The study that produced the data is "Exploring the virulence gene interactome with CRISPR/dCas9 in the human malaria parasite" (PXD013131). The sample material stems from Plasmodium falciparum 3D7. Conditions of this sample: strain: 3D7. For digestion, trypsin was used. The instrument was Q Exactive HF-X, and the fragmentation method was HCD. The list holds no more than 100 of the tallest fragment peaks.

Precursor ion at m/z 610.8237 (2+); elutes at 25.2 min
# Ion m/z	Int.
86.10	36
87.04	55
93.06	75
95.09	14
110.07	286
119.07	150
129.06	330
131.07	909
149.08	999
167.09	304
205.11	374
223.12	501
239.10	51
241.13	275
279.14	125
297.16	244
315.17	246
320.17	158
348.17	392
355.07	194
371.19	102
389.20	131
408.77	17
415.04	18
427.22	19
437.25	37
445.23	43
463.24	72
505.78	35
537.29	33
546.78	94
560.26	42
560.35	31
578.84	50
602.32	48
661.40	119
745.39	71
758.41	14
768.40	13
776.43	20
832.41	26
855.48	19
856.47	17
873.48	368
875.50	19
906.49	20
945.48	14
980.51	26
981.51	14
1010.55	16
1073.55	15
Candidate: (pyro)-QVHPDTGISRK, 0.99
Elemental formula: C52H85N17O17; Calculated mass: 1219.6309 Da; Intensity explained: 22%; From protein: Histone H2B (PF3D7_1105100, Q8IIV1); Protein's organism: Plasmodium falciparum; Order taken from the database: Q1-V2, G7-K11
Ion assignments: 86.10: imm. L/I; 110.07: imm. H; 320.17: a3; 348.17: b3; 437.25: y8++; 505.78: y9++; 560.26: b5; 560.35: y5; 661.40: y6; 758.41: y7-H2O; 776.43: y7; 855.48: y8-H2O; 873.48: y8; 1010.55: y9